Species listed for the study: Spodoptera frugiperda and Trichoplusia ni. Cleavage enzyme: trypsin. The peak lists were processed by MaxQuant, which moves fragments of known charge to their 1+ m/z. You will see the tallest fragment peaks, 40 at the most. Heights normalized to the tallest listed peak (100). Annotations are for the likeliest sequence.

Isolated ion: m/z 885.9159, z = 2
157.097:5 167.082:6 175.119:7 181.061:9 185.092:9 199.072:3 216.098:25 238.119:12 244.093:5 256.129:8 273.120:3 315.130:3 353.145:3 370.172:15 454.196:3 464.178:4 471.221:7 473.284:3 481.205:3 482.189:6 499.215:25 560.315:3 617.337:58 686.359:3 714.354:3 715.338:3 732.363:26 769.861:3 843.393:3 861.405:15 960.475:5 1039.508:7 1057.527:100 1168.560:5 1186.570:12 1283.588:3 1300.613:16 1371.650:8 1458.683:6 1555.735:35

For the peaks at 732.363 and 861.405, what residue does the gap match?
The observed gap, 129.042, agrees with the residue mass of glutamate (E), 129.043.

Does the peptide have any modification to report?
Yes - deamidation on N11.

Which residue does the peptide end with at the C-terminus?
R, arginine.

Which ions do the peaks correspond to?
| m/z | ion |
|---|---|
| 157.097 | internal PS-CO |
| 167.082 | internal PS-H2O |
| 175.119 | y1 |
| 185.092 | internal PS |
| 199.072 | b2-NH3 |
| 216.098 | b2 |
| 238.119 | internal PSA-H2O |
| 244.093 | internal NE |
| 256.129 | internal PSA |
| 273.120 | internal SAN |
| 315.130 | internal ANE |
| 370.172 | internal PSAN |
| 454.196 | b5-NH3 |
| 471.221 | b5 |
| 473.284 | y4 |
| 499.215 | internal PSANE |
| 560.315 | y5 |
| 617.337 | y6 |
| 714.354 | y7-H2O |
| 715.338 | y7-NH3 |
| 732.363 | y7 |
| 769.861 | y15-NH3^2+ |
| 843.393 | y8-H2O |
| 861.405 | y8 |
| 960.475 | y9 |
| 1039.508 | y10-H2O |
| 1057.527 | y10 |
| 1168.560 | y11-H2O |
| 1186.570 | y11 |
| 1283.588 | y12-NH3 |
| 1300.613 | y12 |
| 1371.650 | y13 |
| 1458.683 | y14 |
| 1555.735 | y15 |

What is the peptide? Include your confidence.
SQPSANEPVEN[Deamidated]GSGQLR
How sure: 0.99

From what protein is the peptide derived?
Protein CASC3 (LOC118277188, A0A9R0DSL3, Spodoptera frugiperda), residues 224 to 240; the same sequence is also encoded elsewhere (other genes: 1).

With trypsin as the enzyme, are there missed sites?
Count: 0.

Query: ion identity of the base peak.
m/z 1057.527: y10, the last 10 residues (PVENGSGQLR), charge 1+.

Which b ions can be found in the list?
b2 and b5.